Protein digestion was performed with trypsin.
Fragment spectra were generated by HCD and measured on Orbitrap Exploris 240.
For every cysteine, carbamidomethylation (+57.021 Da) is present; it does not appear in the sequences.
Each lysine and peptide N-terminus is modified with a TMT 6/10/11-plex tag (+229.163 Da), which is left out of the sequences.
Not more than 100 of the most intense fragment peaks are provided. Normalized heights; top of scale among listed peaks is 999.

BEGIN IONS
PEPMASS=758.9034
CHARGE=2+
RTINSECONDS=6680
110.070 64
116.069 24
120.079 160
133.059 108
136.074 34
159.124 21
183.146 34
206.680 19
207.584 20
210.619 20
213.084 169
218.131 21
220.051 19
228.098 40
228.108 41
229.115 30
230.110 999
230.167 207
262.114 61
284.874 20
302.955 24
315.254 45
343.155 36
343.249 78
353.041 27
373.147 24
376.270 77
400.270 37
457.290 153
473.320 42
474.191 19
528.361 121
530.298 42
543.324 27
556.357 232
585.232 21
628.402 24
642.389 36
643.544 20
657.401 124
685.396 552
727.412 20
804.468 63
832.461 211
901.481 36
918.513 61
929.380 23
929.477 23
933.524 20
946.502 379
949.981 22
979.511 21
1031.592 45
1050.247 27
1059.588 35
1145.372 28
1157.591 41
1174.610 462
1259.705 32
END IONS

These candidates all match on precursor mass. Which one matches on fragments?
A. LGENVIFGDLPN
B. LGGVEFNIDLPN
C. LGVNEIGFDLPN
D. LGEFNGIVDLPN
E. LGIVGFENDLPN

B - LGGVEFNIDLPN.

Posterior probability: 0.99
Annotated peaks: {"120.079": "imm F", "133.059": "y1", "213.084": "y2-17", "229.115": "int(VE)", "230.110": "y2", "230.167": "tag ion", "262.114": "int(FN)", "315.254": "a1", "343.155": "int(NID)", "343.249": "b1", "400.270": "b2", "457.290": "b3", "528.361": "a4", "556.357": "b4", "657.401": "a5", "685.396": "b5", "804.468": "a6", "832.461": "b6", "918.513": "a7", "929.477": "b7-17", "946.502": "b7", "1031.592": "a8", "1059.588": "b8", "1157.591": "b9-17", "1174.610": "b9"}